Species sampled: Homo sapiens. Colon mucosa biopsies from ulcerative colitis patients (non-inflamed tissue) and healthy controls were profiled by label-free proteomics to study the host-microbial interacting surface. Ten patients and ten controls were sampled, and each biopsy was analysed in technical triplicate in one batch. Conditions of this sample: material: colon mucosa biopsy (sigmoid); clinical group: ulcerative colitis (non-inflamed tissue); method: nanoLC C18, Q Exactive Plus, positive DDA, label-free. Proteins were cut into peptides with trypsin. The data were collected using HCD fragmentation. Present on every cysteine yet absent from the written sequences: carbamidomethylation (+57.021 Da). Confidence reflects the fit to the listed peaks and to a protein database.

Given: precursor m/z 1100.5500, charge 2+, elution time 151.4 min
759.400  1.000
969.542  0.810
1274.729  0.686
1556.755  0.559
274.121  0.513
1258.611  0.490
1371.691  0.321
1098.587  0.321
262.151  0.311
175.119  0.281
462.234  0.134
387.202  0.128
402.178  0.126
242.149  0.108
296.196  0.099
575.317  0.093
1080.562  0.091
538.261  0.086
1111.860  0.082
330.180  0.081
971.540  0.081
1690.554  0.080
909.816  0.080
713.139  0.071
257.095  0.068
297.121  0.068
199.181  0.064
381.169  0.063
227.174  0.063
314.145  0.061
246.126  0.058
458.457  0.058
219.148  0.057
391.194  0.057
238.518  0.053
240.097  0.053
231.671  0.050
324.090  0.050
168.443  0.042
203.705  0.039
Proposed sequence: LCLQQGQLCEPLPSLAESR via the M+1 peak
P(correct): 90%
Runners-up: nothing close
Precursor neutral mass: 2199.085 Da (M+1 peak)
Labelled peaks: y7 at 759.400, y9 at 969.542, y14 at 1556.755, b2 at 274.121, y11 at 1258.611, y12 at 1371.691, y10 at 1098.587, y2 at 262.151, y1 at 175.119, y4 at 462.234, b3 at 387.202, CLQ internal at 402.178, LQ internal at 242.149, y5 at 575.317, y10-18 at 1080.562, QQG internal at 314.145, a2 at 246.126, y3 at 391.194